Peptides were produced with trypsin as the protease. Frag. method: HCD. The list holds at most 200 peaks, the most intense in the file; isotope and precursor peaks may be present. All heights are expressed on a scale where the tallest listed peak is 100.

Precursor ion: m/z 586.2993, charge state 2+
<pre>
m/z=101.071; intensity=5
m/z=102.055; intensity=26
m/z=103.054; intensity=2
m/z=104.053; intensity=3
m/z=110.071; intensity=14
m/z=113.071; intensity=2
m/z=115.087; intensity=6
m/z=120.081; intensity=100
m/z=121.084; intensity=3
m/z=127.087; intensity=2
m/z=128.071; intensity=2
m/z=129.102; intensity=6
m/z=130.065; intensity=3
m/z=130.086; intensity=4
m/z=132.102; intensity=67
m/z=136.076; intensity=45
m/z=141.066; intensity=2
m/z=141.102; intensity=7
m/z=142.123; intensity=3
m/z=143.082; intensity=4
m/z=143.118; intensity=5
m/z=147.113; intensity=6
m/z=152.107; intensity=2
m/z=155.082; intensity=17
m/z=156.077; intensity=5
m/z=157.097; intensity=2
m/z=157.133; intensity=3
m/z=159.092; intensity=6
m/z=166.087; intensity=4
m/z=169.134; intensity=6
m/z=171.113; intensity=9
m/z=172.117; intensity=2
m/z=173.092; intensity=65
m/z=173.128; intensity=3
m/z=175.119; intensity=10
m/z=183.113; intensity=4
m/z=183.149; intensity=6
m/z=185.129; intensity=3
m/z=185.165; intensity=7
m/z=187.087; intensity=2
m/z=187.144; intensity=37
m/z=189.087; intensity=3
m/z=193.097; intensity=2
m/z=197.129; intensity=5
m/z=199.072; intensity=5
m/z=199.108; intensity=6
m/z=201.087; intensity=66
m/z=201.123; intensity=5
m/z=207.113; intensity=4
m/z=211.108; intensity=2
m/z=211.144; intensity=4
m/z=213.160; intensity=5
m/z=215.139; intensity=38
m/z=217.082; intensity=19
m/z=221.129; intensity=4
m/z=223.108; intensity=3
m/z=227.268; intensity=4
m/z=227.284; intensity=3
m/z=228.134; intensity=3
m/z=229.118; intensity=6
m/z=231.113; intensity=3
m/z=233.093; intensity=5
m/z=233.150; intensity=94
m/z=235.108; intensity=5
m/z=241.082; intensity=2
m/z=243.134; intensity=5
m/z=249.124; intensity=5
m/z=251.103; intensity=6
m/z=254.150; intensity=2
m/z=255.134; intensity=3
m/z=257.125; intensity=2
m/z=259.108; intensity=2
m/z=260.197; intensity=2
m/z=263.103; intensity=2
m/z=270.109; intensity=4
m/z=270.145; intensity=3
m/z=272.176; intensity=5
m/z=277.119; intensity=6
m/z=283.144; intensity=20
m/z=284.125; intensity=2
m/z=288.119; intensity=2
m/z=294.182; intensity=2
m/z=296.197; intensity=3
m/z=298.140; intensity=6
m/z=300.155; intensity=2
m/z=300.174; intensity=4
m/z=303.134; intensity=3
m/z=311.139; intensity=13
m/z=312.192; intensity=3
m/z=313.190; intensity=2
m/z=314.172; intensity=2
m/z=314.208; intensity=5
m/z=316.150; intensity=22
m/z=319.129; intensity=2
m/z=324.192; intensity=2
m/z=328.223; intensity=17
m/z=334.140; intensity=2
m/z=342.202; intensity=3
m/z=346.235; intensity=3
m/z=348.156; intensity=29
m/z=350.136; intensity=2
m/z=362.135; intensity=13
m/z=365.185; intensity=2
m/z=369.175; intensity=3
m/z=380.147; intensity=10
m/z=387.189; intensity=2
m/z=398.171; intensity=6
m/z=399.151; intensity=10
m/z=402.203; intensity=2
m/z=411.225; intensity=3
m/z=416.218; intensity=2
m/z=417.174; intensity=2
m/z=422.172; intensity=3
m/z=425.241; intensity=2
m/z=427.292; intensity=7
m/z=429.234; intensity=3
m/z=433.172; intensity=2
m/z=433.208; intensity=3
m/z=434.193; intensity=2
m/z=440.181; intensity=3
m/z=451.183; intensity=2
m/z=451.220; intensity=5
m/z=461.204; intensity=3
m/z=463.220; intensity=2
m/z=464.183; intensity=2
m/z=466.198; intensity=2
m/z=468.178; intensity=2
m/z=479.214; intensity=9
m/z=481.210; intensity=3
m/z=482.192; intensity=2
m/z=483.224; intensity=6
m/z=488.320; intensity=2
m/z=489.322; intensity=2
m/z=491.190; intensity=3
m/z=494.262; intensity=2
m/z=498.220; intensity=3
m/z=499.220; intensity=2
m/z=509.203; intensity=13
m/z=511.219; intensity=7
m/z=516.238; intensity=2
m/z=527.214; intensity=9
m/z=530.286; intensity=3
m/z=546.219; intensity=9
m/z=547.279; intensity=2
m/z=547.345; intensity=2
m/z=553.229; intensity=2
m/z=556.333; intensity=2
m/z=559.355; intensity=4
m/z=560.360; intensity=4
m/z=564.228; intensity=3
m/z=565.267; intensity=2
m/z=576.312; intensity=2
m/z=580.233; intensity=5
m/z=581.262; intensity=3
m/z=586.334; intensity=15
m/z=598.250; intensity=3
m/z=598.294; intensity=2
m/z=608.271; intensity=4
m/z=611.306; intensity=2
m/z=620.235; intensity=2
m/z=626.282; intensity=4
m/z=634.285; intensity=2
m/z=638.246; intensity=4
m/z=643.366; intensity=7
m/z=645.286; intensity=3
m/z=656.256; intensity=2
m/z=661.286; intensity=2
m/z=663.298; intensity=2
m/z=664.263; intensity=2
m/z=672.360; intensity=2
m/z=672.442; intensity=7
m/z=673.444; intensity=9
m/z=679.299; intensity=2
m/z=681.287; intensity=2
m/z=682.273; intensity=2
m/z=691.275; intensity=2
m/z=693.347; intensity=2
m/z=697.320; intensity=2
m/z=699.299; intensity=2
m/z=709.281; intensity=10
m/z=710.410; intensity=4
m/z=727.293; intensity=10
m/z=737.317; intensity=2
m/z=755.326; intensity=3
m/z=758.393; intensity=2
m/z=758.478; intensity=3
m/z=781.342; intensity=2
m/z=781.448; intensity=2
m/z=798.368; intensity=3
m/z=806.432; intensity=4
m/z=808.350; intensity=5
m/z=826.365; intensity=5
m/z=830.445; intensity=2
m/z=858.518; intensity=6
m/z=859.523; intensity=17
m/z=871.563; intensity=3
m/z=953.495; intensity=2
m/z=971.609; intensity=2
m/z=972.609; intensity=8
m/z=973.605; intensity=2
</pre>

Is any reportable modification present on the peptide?
Modifications to report: none.

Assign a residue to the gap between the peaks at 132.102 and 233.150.
The peaks are 101.048 apart, matching threonine (T) with residue mass 101.048.

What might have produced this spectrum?
- AEFYSEVLTI, 99%

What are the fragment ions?
132.102 [y1]; 233.150 [y2]; 346.235 [y3]; 201.087 [b2]; 348.156 [b3]; 511.219 [b4]; 598.250 [b5]; 727.293 [b6]; 826.365 [b7]; 215.139 [y2-H2O]; 328.223 [y3-H2O]; 427.292 [y4-H2O]; 556.333 [y5-H2O]; 643.366 [y6-H2O]; 806.432 [y7-H2O]; 953.495 [y8-H2O]; 709.281 [b6-H2O]; 808.350 [b7-H2O]; 173.092 [a2]; 483.224 [a4]; 699.299 [a6]; 798.368 [a7]; 185.165 [int. VL-CO]; 189.087 [int. SE-CO]; 199.072 [int. SE-H2O]; 201.123 [int. EV-CO]; 211.108 [int. EV-H2O]; 213.160 [int. VL]; 217.082 [int. SE]; 223.108 [int. YS-CO]; 229.118 [int. EV]; 233.093 [int. YS-H2O]; 249.124 [int. EF-CO]; 251.103 [int. YS]; 259.108 [int. EF-H2O]; 277.119 [int. EF]; 283.144 [int. FY-CO]; 296.197 [int. VLT-H2O]; 298.140 [int. SEV-H2O]; 311.139 [int. FY]; 314.208 [int. VLT]; 316.150 [int. SEV]; 324.192 [int. EVL-H2O]; 342.202 [int. EVL]; 362.135 [int. YSE-H2O]; 380.147 [int. YSE]; 398.171 [int. FYS]; 422.172 [int. EFY-H2O]; 429.234 [int. SEVL]; 440.181 [int. EFY]; 479.214 [int. YSEV]; 527.214 [int. EFYS]; 102.055 [imm E]; 120.081 [imm F]; 136.076 [imm Y]; 121.084 [imm F isotope]